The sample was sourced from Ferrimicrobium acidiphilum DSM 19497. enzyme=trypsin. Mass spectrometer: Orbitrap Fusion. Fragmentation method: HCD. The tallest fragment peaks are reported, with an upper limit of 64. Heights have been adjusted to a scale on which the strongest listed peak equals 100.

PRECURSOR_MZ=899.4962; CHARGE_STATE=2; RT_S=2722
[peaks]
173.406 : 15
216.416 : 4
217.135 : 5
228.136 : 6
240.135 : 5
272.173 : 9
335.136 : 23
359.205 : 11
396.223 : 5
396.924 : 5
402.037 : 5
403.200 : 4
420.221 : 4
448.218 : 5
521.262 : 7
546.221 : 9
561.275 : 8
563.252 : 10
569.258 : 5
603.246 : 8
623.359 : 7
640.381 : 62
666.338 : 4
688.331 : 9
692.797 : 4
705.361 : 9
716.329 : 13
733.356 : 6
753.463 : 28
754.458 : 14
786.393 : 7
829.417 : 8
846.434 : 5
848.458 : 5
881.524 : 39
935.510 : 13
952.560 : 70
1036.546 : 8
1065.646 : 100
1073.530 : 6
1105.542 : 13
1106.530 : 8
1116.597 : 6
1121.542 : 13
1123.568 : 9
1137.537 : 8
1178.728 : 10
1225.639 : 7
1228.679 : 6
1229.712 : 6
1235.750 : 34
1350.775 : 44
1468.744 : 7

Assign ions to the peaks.
272.173: y2, 359.205: y3, 640.381: y6, 753.463: y7, 881.524: y8, 952.560: y9, 1065.646: y10, 1178.728: y11, 1235.750: y12, 1350.775: y13, 335.136: b3, 448.218: b4, 563.252: b5, 733.356: b7, 846.434: b8, 623.359: y6-NH3, 546.221: b5-NH3, 603.246: b6-NH3, 716.329: b7-NH3, 829.417: b8-NH3, 705.361: a7, 228.136: int(NL)

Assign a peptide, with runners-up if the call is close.
- YGNLDGILAQLPALSPR - almost certain, 99%

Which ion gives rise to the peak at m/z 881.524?
The peak at m/z 881.524 is the ion y8, which here means the last 8 residues (QLPALSPR), charge 1+.

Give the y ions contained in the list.
y2, y3, y6, y7, y8, y9, y10, y11, y12 and y13.